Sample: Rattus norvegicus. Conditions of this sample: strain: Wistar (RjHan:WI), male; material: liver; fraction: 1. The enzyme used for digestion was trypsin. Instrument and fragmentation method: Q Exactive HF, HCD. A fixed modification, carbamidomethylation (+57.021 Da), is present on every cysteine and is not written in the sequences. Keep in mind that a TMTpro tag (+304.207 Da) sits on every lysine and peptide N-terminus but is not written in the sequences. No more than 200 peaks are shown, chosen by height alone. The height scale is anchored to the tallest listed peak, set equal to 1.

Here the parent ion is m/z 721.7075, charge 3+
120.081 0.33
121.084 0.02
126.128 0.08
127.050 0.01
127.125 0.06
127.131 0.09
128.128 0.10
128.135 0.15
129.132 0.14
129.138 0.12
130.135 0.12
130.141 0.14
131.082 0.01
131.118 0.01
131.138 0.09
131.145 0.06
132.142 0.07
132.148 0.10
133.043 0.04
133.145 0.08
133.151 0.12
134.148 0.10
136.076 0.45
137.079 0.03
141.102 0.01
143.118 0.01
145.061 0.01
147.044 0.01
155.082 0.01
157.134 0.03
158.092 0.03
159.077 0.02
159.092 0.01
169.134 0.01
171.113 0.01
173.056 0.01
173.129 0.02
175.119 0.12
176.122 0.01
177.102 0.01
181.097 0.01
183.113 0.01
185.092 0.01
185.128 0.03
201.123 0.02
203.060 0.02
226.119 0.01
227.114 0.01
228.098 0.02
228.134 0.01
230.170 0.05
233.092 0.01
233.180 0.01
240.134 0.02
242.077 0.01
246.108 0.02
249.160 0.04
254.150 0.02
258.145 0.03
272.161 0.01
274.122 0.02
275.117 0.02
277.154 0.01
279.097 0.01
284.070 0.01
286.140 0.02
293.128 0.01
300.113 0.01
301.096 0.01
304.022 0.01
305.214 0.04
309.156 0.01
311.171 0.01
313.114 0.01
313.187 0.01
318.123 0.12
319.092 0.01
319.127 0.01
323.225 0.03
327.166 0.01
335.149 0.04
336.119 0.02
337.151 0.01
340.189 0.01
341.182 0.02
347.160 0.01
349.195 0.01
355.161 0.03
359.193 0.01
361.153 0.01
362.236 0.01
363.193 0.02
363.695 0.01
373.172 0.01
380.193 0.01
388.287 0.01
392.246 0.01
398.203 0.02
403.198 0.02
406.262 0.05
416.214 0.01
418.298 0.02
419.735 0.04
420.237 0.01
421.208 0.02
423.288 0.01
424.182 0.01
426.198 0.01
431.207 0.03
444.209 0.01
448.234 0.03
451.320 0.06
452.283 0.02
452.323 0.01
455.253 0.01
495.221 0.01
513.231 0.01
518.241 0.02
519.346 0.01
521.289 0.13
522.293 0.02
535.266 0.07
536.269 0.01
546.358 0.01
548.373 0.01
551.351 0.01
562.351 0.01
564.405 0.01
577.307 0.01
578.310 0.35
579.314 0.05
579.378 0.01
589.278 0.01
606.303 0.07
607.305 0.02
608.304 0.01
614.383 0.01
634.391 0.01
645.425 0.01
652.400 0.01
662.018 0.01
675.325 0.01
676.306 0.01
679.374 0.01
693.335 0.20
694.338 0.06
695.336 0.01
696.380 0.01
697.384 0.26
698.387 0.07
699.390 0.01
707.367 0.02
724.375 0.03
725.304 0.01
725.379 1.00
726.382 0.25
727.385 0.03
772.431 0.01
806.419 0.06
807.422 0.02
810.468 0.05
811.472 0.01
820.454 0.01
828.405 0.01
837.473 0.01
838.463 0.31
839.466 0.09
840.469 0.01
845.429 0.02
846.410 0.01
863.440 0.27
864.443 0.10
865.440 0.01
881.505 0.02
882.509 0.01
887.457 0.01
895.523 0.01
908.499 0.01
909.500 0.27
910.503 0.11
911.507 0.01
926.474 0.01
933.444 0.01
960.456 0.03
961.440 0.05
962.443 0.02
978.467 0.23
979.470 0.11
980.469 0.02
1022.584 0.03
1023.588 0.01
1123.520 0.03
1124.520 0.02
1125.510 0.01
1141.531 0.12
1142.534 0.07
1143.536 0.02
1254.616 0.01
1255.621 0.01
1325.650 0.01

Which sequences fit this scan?
TDGFLALYN(+0.98)GLSASLCR
How sure: near certain, 99%
Other possibilities: none close

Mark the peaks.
[(120.081, "imm. F"), (121.084, "imm. F iso1"), (126.128, "tag reporter"), (127.125, "tag reporter"), (127.131, "tag reporter"), (128.128, "tag reporter"), (128.135, "tag reporter"), (129.132, "tag reporter"), (129.138, "tag reporter"), (130.135, "tag reporter"), (130.141, "tag reporter"), (131.082, "internal-SA-CO"), (131.138, "tag reporter"), (131.145, "tag reporter"), (132.142, "tag reporter"), (132.148, "tag reporter"), (133.043, "imm. C(cam)"), (133.145, "tag reporter"), (133.151, "tag reporter"), (134.148, "tag reporter"), (136.076, "imm. Y"), (137.079, "imm. Y iso1"), (143.118, "internal-GL-CO"), (145.061, "internal-DG-CO"), (157.134, "internal-LA-CO"), (158.092, "y1-NH3"), (159.077, "internal-SA"), (171.113, "internal-GL"), (173.056, "internal-DG"), (173.129, "internal-LS-CO"), (175.119, "y1"), (176.122, "y1 iso1"), (183.113, "internal-LS-H2O"), (185.128, "internal-LA"), (201.123, "internal-LS"), (228.098, "internal-SAS-H2O"), (240.134, "internal-GLS-H2O"), (246.108, "internal-SAS"), (249.160, "internal-LY-CO"), (254.150, "internal-LSA-H2O"), (258.145, "internal-GLS"), (272.161, "internal-LSA"), (274.122, "internal-LC"), (277.154, "internal-LY"), (279.097, "internal-YN(+0.98)"), (286.140, "internal-N(+0.98)GL"), (305.214, "intact tag"), (318.123, "y2-NH3"), (319.127, "y2-NH3 iso1"), (335.149, "y2"), (336.119, "internal-YN(+0.98)G"), (359.193, "internal-LSAS"), (361.153, "internal-SLC"), (373.172, "internal-N(+0.98)GLS"), (406.262, "b1"), (431.207, "y3-NH3"), (448.234, "y3"), (518.241, "y4-NH3"), (521.289, "b2"), (522.293, "b2 iso1"), (535.266, "y4"), (536.269, "y4 iso1"), (578.310, "b3"), (579.314, "b3 iso1"), (589.278, "y5-NH3"), (606.303, "y5"), (607.305, "y5 iso1"), (608.304, "y5 iso2"), (675.325, "y6-H2O"), (676.306, "y6-NH3"), (693.335, "y6"), (694.338, "y6 iso1"), (695.336, "y6 iso2"), (697.384, "a4"), (698.387, "a4 iso1"), (699.390, "a4 iso2"), (707.367, "b4-H2O"), (725.379, "b4"), (726.382, "b4 iso1"), (727.385, "b4 iso2"), (806.419, "y7"), (807.422, "y7 iso1"), (810.468, "a5"), (811.472, "a5 iso1"), (820.454, "b5-H2O"), (838.463, "b5"), (839.466, "b5 iso1"), (840.469, "b5 iso2"), (845.429, "y8-H2O"), (846.410, "y8-NH3"), (863.440, "y8"), (864.443, "y8 iso1"), (865.440, "y8 iso2"), (881.505, "a6"), (882.509, "a6 iso1"), (909.500, "b6"), (910.503, "b6 iso1"), (911.507, "b6 iso2"), (960.456, "y9-H2O"), (961.440, "y9-NH3"), (962.443, "y9-NH3 iso1"), (978.467, "y9"), (979.470, "y9 iso1"), (980.469, "y9 iso2"), (1022.584, "b7"), (1023.588, "b7 iso1"), (1123.520, "y10-H2O"), (1124.520, "y10-H2O iso1"), (1141.531, "y10"), (1142.534, "y10 iso1"), (1143.536, "y10 iso2"), (1254.616, "y11"), (1255.621, "y11 iso1"), (1325.650, "y12")]

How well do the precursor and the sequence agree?
By calculation the m/z is 721.7074, which means an error of +0.2 ppm.

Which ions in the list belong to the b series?
b1, b2, b3, b4, b5, b6 and b7.

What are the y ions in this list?
y1, y2, y3, y4, y5, y6, y7, y8, y9, y10, y11 and y12.